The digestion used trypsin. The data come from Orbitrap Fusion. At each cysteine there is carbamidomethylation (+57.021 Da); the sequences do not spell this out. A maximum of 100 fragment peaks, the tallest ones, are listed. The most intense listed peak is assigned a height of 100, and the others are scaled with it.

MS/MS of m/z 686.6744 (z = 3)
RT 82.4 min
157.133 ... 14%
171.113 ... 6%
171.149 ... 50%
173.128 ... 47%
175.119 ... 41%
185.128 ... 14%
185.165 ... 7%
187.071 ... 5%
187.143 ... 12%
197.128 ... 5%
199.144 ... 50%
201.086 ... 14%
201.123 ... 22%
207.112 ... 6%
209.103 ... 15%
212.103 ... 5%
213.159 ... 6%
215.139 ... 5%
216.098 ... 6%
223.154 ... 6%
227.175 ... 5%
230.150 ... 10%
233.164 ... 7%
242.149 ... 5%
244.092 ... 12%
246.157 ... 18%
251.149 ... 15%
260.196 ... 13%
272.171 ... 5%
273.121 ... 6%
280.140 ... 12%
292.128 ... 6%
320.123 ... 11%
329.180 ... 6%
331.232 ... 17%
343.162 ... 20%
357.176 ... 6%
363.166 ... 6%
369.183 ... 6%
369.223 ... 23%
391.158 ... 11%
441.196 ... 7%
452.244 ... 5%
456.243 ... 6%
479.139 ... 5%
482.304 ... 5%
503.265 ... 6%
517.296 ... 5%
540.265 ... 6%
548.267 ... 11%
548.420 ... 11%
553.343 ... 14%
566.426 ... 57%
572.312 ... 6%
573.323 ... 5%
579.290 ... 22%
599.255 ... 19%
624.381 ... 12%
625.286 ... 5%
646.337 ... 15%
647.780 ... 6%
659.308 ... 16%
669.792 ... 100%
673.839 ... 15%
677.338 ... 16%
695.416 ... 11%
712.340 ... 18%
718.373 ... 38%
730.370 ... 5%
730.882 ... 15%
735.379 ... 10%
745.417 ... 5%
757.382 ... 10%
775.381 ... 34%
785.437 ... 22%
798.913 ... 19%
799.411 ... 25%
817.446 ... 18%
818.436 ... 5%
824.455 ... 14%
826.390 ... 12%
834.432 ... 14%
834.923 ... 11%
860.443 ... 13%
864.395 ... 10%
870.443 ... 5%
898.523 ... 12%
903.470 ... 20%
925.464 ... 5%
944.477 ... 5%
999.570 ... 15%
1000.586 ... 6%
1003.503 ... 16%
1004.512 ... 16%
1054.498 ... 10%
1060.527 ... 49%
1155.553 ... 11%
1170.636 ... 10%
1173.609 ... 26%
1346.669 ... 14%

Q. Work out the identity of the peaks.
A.
y7: 775.381
y15++ 13C: 799.411
int. GGVE: 343.162
y8: 903.470
b6: 599.255
y15++: 798.913
b7: 712.340
y3: 331.232
y9: 1004.512
y13++: 673.839
y6: 646.337
y16++: 834.432
y13: 1346.669
y2: 260.196
int. AAH: 280.140
b9: 826.390
b3: 320.123
b12: 1155.553
b4: 391.158
b11: 1054.498
y7-H2O: 757.382
b17++: 864.395
a4: 363.166
a3: 292.128
b10: 925.464
y5: 517.296
y8++: 452.244

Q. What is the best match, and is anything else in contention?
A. N(+0.98)GFAAHLGGVETKEEADALK (confidence 0.98)

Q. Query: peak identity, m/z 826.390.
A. The peak at m/z 826.390 is b9: the first 9 residues (NGFAAHLGG), charge 1+.

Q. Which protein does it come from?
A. Ribosome maturation factor RimM (rimM, Q5LNF0, Ruegeria pomeroyi), residues 57 to 76.